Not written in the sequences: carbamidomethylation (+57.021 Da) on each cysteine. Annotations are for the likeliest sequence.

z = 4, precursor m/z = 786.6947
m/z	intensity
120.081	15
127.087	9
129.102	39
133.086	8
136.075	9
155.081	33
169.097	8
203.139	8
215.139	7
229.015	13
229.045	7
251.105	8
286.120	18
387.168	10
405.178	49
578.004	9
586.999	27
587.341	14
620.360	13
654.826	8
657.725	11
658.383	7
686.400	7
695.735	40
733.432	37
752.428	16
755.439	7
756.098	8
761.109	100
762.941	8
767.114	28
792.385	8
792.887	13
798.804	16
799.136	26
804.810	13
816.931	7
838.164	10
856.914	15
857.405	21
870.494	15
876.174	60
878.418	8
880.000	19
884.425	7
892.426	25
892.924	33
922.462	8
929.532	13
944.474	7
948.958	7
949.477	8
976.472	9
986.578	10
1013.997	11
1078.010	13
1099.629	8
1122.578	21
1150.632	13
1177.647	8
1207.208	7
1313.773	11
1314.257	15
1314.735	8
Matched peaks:
y2	251.105
y4	405.178
b14++	762.941
b16++	880.000
b16+++	586.999
b17++	929.532
b18+++	657.725
b19+++	695.735
b20++	1099.629
b20+++	733.432
b21+++	767.114
b22+++	804.810
b24++	1313.773
b24+++	876.174
y4-H2O	387.168
b2-NH3	169.097
int PGM	286.120
Y immonium	136.075
Proposed sequence: KGISPVPINLRVYSPHVLNLTLVDLPGMT (90%)
Modified residues: none | Formula: C144H239N37O39S | Calculated mass: 3142.7577 Da | Share of listed intensity explained: 36% | Protein match: Dynamin-1 (DNM1, Q05193) | Position in protein: 113-141

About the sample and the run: Source species: Homo sapiens. Experimental condition: material: frontal cortex; clinical group: Alzheimer's disease. The digestion used Lys-N. Measured on Orbitrap Eclipse (HCD).